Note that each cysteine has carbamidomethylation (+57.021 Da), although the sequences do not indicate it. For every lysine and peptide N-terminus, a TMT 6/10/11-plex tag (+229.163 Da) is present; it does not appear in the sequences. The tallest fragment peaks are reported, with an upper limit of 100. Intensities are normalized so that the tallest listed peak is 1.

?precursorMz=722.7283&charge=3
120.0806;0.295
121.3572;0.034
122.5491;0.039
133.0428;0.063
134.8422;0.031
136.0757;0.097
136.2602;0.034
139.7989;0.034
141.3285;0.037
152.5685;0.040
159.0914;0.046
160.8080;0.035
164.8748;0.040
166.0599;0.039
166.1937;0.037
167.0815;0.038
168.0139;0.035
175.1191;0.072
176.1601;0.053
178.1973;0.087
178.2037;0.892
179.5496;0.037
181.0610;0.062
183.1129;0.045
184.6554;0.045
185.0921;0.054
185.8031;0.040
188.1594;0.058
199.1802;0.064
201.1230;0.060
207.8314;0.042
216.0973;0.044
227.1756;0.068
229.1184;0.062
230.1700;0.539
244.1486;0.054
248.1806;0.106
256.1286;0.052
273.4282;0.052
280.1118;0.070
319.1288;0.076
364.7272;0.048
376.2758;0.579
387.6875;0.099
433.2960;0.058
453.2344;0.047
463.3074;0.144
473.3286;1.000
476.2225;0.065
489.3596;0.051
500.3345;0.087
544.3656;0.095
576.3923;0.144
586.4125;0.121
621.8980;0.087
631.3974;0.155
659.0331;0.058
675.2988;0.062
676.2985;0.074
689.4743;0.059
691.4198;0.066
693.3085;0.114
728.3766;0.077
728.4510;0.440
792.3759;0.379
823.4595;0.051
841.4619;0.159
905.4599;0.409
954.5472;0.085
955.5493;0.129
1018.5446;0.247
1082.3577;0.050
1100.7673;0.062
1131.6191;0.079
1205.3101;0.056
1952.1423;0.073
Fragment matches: 376.28: y1, 473.33: y2, 544.37: y3, 631.40: y4, 728.45: y5, 364.73: y5^2+, 693.31: b4, 792.38: b5, 905.46: b6, 1018.54: b7, 1131.62: b8, 675.30: b4-H2O, 728.38: b5-CH4SO, 841.46: b6-CH4SO, 954.55: b7-CH4SO, 167.08: int PS-H2O, 185.09: int PS, 199.18: int IL-CO, 227.18: int IL, 256.13: int PSA, 120.08: imm(F), 133.04: imm(C(cam)), 230.17: whole tag
Matches:
  DNM(+15.99)SVILICFPSAPK [confident]
Monoisotopic mass: 2165.1630 Da; Share of listed intensity explained: 55%; Protein: Protein phosphatase 1A (Ppm1a, P49443); Protein positions: 282-296; Organism: Mus musculus; Observed mass: 2165.163 Da

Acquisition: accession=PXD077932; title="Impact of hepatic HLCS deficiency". Sample organism: Mus musculus. Experimental condition: run type: fraction series; material: liver; genotype: Hlcs floxed; time: 24 h fasted; tmt mix: eGFP-injected control and iCre-injected Hlcs liver knockout; fraction: 10. Digestion of the proteins employed trypsin. The instrument was Orbitrap Fusion Lumos, and the fragmentation method was HCD.